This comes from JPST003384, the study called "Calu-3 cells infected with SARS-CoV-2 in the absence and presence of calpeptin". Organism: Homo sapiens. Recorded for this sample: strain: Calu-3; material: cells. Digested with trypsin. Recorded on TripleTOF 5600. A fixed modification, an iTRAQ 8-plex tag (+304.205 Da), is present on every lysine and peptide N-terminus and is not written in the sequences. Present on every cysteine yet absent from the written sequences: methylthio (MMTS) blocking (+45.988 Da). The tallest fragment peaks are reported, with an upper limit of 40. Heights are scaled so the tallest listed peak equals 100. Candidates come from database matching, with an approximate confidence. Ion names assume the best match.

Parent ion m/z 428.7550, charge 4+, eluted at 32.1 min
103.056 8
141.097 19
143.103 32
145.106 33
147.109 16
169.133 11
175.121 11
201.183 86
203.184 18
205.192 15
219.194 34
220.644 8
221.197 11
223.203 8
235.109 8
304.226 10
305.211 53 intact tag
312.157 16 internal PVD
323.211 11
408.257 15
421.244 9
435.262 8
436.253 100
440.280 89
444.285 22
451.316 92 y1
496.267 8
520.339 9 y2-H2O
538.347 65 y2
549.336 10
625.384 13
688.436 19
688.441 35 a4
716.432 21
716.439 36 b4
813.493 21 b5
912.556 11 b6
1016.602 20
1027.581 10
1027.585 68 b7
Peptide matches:
1) RPSAPVDFSK 99%
Modified residues: only the fixed ones; Backbone bonds with an ion: 6 of 9; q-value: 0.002; Protein match: LRP chaperone MESD (MESD, Q14696); Order not shown by the fragments: R1-A4